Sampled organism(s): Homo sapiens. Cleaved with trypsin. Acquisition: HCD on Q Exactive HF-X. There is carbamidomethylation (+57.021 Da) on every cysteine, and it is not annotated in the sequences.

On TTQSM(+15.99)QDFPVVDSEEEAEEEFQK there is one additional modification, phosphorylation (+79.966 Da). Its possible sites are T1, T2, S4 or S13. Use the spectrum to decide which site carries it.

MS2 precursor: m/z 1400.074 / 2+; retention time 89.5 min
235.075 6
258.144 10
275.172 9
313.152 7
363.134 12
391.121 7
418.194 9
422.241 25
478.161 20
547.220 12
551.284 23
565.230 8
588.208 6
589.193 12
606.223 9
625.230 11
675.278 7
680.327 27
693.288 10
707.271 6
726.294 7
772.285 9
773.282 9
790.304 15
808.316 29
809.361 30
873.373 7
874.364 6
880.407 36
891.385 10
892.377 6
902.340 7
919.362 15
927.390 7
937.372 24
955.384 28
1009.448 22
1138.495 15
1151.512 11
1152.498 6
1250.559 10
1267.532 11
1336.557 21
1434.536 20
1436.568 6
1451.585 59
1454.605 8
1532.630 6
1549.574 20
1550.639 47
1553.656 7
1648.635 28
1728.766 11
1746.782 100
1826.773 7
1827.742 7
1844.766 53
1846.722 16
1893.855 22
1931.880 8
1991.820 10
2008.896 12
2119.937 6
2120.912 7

b7 at 808.316, y13 at 1648.635 and y15 at 1844.766 can be matched with the modification on S13, but not with it on S4. Placement on S13 fits b7 at 808.316, y13 at 1648.635 and y15 at 1844.766; placement on T2 does not. For b7 at 808.316, y13 at 1648.635 and y15 at 1844.766, S13 gives a match and placement on T1 gives none. The site is S13, that is, TTQSM(+15.99)QDFPVVDS(+79.97)EEEAEEEFQK.

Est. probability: 99%
Identified fragments:
235.08	internal SM(+15.99)
258.14	y2-17
275.17	y2
313.15	b3-18
363.13	internal QSM(+15.99)
418.19	b4
422.24	y3
478.16	internal SM(+15.99)QD
547.22	b5-18
551.28	y4
565.23	b5
675.28	b6-18
680.33	y5
693.29	b6
707.27	internal PVVDS(+79.97)E
726.29	y12-98^2
790.30	b7-18
808.32	b7
809.36	y6
880.41	y7
891.39	b8-64
927.39	a8
937.37	b8-18
955.38	b8
1009.45	y8
1138.50	y9
1151.51	b10
1267.53	y10
1336.56	y11-98
1434.54	y11
1451.59	y12-98
1549.57	y12
1550.64	y13-98
1648.64	y13
1746.78	y15-98
1827.74	y15-17
1844.77	y15
1893.86	y16-98
1991.82	y16